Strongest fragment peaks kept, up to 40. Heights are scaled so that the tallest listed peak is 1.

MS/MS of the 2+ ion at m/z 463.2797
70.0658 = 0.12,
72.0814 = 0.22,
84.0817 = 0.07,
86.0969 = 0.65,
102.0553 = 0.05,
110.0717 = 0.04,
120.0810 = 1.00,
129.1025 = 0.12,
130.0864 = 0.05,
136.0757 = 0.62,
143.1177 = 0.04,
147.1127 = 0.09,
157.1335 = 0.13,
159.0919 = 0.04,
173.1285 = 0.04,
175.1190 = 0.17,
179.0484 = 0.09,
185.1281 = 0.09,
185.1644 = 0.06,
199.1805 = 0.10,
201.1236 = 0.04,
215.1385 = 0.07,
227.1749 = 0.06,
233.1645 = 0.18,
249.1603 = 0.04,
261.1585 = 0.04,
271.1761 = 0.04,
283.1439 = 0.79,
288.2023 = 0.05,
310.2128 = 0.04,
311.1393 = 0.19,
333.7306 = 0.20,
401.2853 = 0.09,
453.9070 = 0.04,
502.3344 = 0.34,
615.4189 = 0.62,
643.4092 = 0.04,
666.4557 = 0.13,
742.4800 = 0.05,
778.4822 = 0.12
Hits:
* FYLTLIR | good
* FYITLLR | speculative
Elemental formula: C46H72N10O10
Calculated mass: 924.5433 Da
Mass error: +1.7 ppm
Matched intensity: 71%
Cleavages seen: 6 of 6
Precursor neutral mass: 924.545 Da
Fragment assignments (top candidate):
  120.0810 Imm-F
  283.1439 a2
  86.0969 Imm-L/I
  136.0757 Imm-Y
  615.4189 y5
  502.3344 y4
  311.1393 b2
  175.1190 y1
  778.4822 y6
  199.1805 int LI-28
  401.2853 y3
  215.1385 int LT
  227.1749 int LI
  288.2023 y2
  271.1761 y2-17

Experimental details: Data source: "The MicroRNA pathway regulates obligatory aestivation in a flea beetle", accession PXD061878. The sample was prepared from Psylliodes chrysocephalus. Experimental condition: material: whole body, adult females (pool of 4). The proteins underwent trypsin digestion. MS2 spectra: HCD, acquired on Q Exactive.